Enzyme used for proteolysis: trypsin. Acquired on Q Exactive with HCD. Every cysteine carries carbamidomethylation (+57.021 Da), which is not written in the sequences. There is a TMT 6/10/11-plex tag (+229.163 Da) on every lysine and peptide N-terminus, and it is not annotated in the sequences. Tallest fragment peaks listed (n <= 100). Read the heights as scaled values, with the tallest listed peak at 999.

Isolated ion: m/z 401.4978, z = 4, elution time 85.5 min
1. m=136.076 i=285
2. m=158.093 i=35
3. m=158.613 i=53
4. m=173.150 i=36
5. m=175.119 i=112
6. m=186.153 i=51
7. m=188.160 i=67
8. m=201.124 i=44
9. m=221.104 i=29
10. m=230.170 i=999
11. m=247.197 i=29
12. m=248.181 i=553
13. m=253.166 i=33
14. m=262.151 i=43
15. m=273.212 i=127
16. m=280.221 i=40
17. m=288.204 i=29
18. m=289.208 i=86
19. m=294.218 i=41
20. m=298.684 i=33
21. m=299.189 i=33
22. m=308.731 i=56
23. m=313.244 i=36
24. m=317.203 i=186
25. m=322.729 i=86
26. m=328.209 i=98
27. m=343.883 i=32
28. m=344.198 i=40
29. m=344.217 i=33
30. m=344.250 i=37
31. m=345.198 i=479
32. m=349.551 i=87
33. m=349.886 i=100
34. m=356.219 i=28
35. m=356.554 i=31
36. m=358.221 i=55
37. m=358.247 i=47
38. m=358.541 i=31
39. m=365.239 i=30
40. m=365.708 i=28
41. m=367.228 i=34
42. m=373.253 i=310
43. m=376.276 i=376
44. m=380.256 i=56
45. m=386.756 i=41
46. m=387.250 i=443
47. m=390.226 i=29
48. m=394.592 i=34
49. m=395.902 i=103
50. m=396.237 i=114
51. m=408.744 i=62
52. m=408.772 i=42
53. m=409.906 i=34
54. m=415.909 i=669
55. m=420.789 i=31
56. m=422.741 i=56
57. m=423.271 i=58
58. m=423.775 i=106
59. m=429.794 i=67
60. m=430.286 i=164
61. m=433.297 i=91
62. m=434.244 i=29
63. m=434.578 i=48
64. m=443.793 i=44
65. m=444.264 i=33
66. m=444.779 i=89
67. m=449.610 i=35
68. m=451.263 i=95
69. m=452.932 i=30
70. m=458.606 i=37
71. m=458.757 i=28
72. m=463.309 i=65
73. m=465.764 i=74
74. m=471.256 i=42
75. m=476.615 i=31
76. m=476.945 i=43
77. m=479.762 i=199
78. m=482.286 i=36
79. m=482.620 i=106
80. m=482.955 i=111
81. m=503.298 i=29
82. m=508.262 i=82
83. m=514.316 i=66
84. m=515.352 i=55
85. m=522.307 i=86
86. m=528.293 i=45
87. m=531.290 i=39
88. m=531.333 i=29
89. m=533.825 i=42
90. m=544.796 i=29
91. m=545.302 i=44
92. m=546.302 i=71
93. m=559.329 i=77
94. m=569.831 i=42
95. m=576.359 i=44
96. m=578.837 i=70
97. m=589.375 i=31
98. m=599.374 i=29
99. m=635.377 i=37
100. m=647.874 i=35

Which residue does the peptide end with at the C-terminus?
K (lysine).

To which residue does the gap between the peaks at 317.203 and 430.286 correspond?
For a gap of 113.083, the match is leucine or isoleucine (L/I), with residue mass 113.084.

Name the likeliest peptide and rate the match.
SLERENIRK
Conf.: very high

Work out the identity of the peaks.
230.170: intact tag, 376.276: y1, 479.762: b6^2+, 317.203: b1, 430.286: b2, 444.779: y5^2+, 289.208: a1, 559.329: b3, 578.837: y7-NH3^2+, 514.316: y6-NH3^2+, 422.741: b5^2+, 380.256: y4^2+, 515.352: y2-NH3, 358.221: b4^2+, 635.377: y8-NH3^2+, 409.906: b8^3+, 531.333: a3

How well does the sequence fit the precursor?
The calculated value is m/z 401.4977, and the resulting error is +0.1 ppm.

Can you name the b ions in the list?
b1, b2, b3, b4, b5, b6 and b8.